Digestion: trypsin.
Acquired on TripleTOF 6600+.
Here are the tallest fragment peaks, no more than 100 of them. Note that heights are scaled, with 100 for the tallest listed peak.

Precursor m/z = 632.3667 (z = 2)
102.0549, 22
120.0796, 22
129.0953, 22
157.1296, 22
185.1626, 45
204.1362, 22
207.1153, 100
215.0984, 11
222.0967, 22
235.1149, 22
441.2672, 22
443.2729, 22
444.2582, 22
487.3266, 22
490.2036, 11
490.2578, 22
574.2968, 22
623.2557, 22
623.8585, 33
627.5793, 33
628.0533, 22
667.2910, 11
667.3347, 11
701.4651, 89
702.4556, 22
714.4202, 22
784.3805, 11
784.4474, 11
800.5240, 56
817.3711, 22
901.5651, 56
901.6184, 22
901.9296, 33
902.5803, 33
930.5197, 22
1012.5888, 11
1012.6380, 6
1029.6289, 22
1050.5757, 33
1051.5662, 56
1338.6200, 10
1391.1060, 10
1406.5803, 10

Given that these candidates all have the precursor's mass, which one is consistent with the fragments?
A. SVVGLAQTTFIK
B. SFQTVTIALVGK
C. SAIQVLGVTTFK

B - SFQTVTIALVGK. Match counts for b and y ions: 0 for A, 6 for B and 0 for C.

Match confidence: firm, 99%
Ions assigned: {"immonium F": 120.0796, "y2": 204.1362, "a2": 207.1153, "y5": 487.3266, "precursor-NH3^2+": 623.8585, "y7": 701.4651, "y8": 800.5240, "y9": 901.5651, "y10-NH3": 1012.5888, "y10": 1029.6289}